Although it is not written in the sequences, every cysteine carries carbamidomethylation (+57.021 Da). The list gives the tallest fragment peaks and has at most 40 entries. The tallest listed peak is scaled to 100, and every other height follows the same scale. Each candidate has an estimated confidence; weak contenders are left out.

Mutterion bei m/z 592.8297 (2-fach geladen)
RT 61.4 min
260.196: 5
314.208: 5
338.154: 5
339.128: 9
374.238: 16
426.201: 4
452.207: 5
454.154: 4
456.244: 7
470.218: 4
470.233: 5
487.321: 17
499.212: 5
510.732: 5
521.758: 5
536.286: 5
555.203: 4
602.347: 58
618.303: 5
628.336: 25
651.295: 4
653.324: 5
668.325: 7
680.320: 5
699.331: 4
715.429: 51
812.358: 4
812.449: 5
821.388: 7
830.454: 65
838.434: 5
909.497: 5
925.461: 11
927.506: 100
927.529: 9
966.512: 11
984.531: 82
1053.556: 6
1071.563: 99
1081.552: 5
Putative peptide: ISGPDLDLNLK
P(correct): 99%
Intensity explained: 82% | Bonds covered: 9 of 10 | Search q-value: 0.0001 | Species: Bos taurus | Measured neutral mass: 1183.645 Da | Residues the ladder does not order: L10-K11
Assigned peaks:
260.196: 5 "y2"
314.208: 5 "unassigned"
338.154: 5 "unassigned"
339.128: 9 "unassigned"
374.238: 16 "y3"
426.201: 4 "unassigned"
452.207: 5 "b5-H2O"
454.154: 4 "unassigned"
456.244: 7 "internal-LDLN"
470.218: 4 "b5"
470.233: 5 "unassigned"
487.321: 17 "y4"
499.212: 5 "unassigned"
510.732: 5 "unassigned"
521.758: 5 "unassigned"
536.286: 5 "y10++"
555.203: 4 "unassigned"
602.347: 58 "y5"
618.303: 5 "unassigned"
628.336: 25 "unassigned"
651.295: 4 "unassigned"
653.324: 5 "unassigned"
668.325: 7 "internal-PDLDLN"
680.320: 5 "b7-H2O"
699.331: 4 "unassigned"
715.429: 51 "y6"
812.358: 4 "unassigned"
812.449: 5 "y7-H2O"
821.388: 7 "unassigned"
830.454: 65 "y7"
838.434: 5 "unassigned"
909.497: 5 "y8-H2O"
925.461: 11 "b9"
927.506: 100 "y8"
927.529: 9 "unassigned"
966.512: 11 "y9-H2O"
984.531: 82 "y9"
1053.556: 6 "y10-H2O"
1071.563: 99 "y10"
1081.552: 5 "unassigned"

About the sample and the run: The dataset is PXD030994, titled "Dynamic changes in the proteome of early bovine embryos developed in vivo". Sample species: Bos taurus. Experimental condition: strain: Holstein (donor dams); material: pooled embryos; setting: developed in vivo; time: blastocyst. The sample was digested using trypsin. The experiment used timsTOF Pro as its mass spectrometer.